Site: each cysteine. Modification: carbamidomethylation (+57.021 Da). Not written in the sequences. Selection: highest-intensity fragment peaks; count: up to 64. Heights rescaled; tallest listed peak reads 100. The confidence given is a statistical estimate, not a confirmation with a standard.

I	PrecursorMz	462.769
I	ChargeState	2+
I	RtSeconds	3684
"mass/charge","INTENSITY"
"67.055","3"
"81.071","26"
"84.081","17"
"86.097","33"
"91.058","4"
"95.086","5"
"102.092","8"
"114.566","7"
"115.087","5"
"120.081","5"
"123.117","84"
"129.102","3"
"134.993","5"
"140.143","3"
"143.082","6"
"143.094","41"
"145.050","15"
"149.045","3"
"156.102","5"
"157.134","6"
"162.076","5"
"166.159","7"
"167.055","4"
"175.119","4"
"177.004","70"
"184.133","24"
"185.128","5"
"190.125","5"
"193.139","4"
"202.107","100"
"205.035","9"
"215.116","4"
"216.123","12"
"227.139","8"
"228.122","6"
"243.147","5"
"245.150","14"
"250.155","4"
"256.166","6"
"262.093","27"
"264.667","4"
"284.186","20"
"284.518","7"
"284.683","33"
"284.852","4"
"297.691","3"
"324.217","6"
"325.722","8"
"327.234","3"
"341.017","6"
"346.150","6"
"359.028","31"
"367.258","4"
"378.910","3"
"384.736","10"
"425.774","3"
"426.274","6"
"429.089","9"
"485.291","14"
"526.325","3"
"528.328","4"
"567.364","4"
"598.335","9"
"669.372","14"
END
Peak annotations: 175.119 y1, 598.335 y4, 669.372 y5, 143.082 b2, 256.166 b3, 115.087 a2, 86.097 Imm-L/I, 120.081 Imm-F
Putative peptide: AAIALYFR (0.90)
Mods: none
Formula: C45H69N11O10
Calculated monoisotopic mass: 923.5229 Da
Backbone bonds with an ion: 4 of 7
Source protein: NADH dehydrogenase (Ubiquinone) (NDA, D7FPR2)
Residues: 53-60
Taxon: Ectocarpus siliculosus
Precursor neutral mass: 923.523 Da
Order not shown by the fragments: L5-F7

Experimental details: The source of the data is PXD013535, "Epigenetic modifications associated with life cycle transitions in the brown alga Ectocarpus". Derived from Ectocarpus siliculosus. Conditions of this sample: strain: Ec32; material: histones from isolated nuclei; extract: acid-extracted histones, SDS-PAGE gel band, protease digest. Cleaved with trypsin. Instrument = Q Exactive HF-X; fragmentation = HCD.